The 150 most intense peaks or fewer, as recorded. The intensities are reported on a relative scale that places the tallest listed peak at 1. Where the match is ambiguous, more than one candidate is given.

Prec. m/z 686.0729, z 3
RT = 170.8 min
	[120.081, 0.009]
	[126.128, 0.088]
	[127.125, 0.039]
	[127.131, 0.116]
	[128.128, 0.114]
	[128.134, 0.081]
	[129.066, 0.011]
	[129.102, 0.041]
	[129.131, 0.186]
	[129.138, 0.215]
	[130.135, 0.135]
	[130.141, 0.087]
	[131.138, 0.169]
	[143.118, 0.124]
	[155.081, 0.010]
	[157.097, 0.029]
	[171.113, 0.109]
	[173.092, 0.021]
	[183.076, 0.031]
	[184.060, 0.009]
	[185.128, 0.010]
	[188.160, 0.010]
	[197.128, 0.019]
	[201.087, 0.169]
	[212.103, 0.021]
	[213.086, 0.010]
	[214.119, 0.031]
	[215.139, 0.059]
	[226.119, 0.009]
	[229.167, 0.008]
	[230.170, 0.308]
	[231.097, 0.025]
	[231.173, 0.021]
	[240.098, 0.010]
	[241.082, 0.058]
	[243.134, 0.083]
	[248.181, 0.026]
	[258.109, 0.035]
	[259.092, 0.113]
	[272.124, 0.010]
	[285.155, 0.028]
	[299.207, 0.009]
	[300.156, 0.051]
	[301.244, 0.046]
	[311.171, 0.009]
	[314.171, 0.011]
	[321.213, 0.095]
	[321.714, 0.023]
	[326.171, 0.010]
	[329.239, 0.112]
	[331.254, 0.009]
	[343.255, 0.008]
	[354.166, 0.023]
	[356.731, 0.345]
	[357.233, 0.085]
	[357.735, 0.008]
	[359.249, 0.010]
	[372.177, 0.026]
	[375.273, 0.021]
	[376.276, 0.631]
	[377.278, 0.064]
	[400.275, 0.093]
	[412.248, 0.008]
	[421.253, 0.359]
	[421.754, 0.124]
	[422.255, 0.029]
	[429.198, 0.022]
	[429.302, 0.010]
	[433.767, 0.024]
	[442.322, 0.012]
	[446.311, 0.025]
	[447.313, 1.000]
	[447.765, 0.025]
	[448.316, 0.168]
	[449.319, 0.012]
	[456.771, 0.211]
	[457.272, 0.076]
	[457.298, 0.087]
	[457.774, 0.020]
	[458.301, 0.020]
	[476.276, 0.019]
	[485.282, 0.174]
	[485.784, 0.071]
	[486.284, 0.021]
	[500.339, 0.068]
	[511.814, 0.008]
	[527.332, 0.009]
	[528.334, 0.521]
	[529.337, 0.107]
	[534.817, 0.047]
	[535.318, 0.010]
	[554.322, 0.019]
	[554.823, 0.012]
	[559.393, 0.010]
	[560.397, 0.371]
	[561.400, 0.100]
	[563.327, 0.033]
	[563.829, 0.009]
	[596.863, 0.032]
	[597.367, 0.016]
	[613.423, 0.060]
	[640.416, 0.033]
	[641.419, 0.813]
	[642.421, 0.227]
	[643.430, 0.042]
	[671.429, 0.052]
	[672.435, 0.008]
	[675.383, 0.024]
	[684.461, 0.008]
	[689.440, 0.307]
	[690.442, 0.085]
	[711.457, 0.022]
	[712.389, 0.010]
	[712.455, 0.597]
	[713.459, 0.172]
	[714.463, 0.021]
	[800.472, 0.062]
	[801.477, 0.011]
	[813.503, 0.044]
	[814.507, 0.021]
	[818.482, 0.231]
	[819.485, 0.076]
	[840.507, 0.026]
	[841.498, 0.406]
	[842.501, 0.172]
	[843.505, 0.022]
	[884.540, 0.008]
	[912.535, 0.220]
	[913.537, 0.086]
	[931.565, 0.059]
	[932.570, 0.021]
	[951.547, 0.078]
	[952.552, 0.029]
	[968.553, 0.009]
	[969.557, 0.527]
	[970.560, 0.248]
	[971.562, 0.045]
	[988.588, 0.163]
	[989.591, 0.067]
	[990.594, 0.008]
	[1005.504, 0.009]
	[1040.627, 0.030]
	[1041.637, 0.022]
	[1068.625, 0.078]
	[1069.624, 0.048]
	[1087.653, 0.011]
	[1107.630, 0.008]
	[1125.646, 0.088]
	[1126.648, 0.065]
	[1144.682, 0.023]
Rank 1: (tmt)-VAGALAEAGVGLEEIAK(tmt)
Estimated probability: 0.99
Competing matches: n/a
Modifications: a TMT 6/10/11-plex tag on the N-terminus and a TMT 6/10/11-plex tag on K17; Elemental formula: C86[13C]8H160N20[15N]2O28; Share of listed intensity explained: 83%; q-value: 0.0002; Neutral mass: 2055.197 Da
Assignments: 126.128 (tag reporter); 127.125 (tag reporter); 127.131 (tag reporter); 128.128 (tag reporter); 128.134 (tag reporter); 129.066 (int AG); 129.102 (int GV-28); 129.131 (tag reporter); 129.138 (tag reporter); 130.135 (tag reporter); 130.141 (tag reporter); 131.138 (tag reporter); 143.118 (int GL-28); 157.097 (int GV); 171.113 (int GL); 173.092 (int AE-28); 183.076 (int AE-18); 185.128 (int AL); 201.087 (int AE); 214.119 (int GVG); 215.139 (int LE-28); 230.170 (whole tag); 231.097 (int EE-28); 231.173 (whole tag M+1); 240.098 (int EAG-18); 241.082 (int EE-18); 243.134 (int LE); 258.109 (int EAG); 259.092 (int EE); 272.124 (int AEA); 285.155 (int AGVG); 300.156 (int GLE); 301.244 (a1); 314.171 (int LAE); 329.239 (b1); 354.166 (int LEE-18); 359.249 (y1-17); 372.177 (int LEE); 376.276 (y1); 377.278 (y1 M+1); 400.275 (b2); 429.198 (int GLEE); 429.302 (a3); 447.313 (y2); 448.316 (y2 M+1); 449.319 (y2 M+2); 457.298 (b3); 458.301 (b3 M+1); 500.339 (a4); 528.334 (b4); 529.337 (b4 M+1); 560.397 (y3); 561.400 (y3 M+1); 613.423 (a5); 641.419 (b5); 642.421 (b5 M+1); 643.430 (b5 M+2); 671.429 (y4-18); 672.435 (y4-18 M+1); 684.461 (a6); 689.440 (y4); 690.442 (y4 M+1); 712.455 (b6); 713.459 (b6 M+1); 714.463 (b6 M+2); 813.503 (a7); 814.507 (a7 M+1); 818.482 (y5); 819.485 (y5 M+1); 841.498 (b7); 842.501 (b7 M+1); 843.505 (b7 M+2); 884.540 (a8); 912.535 (b8); 913.537 (b8 M+1); 931.565 (y6); 932.570 (y6 M+1); 951.547 (b9-18); 952.552 (b9-18 M+1); 969.557 (b9); 970.560 (b9 M+1); 971.562 (b9 M+2); 988.588 (y7); 989.591 (y7 M+1); 990.594 (y7 M+2); 1040.627 (a10); 1041.637 (a10 M+1); 1068.625 (b10); 1069.624 (b10 M+1); 1087.653 (y8); 1107.630 (b11-18); 1125.646 (b11); 1126.648 (b11 M+1); 1144.682 (y9)

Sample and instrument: The biological source of the sample is Homo sapiens. Sample conditions: material: lung tissue; clinical group: never-smoker lung adenocarcinoma without EGFR or ALK alteration; extract: tryptic peptides, high-pH reversed-phase fraction, global proteome; fraction: 17. Digest: trypsin. Tandem mass spectra were obtained on Q Exactive by means of HCD fragmentation.